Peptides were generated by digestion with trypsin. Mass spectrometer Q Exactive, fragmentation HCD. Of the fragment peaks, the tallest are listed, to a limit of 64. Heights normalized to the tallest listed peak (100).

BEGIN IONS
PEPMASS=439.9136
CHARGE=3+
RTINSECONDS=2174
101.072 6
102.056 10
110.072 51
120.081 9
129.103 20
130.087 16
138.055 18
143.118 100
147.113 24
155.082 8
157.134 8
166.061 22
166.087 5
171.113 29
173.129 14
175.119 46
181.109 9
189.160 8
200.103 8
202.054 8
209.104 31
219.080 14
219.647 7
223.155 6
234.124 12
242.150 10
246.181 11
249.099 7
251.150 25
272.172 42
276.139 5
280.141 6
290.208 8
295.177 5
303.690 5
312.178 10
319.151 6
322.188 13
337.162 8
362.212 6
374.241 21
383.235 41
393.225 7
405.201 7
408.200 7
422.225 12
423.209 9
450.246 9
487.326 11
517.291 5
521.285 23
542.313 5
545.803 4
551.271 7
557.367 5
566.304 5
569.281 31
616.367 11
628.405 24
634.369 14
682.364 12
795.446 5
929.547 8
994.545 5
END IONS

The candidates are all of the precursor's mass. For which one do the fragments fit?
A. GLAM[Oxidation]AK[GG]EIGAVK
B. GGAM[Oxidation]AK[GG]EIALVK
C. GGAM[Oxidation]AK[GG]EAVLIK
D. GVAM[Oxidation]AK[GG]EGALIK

Option A. b and y ions that find a matching peak: 8 for A, 2 for B, 1 for C and 2 for D.

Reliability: near certain
Fragment ions: 102.056: E immonium, 129.103: y1-18, 130.087: y1-17, 143.118: a2, 147.113: y1, 171.113: b2, 242.150: b3, 246.181: y2, 374.241: y4, 487.326: y5, 616.367: y6, 929.547: y8